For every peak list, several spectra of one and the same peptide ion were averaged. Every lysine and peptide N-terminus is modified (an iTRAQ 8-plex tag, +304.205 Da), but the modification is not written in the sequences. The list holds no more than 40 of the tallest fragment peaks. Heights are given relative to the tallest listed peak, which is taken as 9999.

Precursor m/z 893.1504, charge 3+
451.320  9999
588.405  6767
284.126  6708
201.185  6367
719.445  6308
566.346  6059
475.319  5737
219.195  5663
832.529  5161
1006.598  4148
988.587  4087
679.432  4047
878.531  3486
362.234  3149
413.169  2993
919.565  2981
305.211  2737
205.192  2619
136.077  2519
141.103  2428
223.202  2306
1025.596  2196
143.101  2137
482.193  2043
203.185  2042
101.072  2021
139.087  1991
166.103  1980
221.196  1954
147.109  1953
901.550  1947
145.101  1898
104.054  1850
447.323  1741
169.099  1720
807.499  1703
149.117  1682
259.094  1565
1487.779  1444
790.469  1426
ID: GIIMLSSPADESFFAQLDK
Estimated confidence: 99%
PTMs: only the fixed ones
Molecular formula: C107[13C]14H193N27[15N]2O36S
Monoisotopic mass: 2676.4294 Da
Intensity explained: 69%
Protein's organism: Escherichia coli
Fragment matches: 451.320 (y1), 588.405 (b3), 284.126 (int PAD), 719.445 (b4), 566.346 (y2), 475.319 (b2), 832.529 (b5), 1006.598 (b7), 988.587 (b7-H2O), 679.432 (y3), 878.531 (y5), 362.234 (b1), 413.169 (int PADE), 919.565 (b6), 305.211 (intact tag), 141.103 (int PA-CO), 1025.596 (y6), 101.072 (Q immonium), 901.550 (b6-H2O), 104.054 (M immonium), 447.323 (a2), 169.099 (int PA), 1487.779 (b12-H2O), 790.469 (y4-NH3)

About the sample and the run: Sampled organism(s): Escherichia coli. Fragmentation technique: HCD.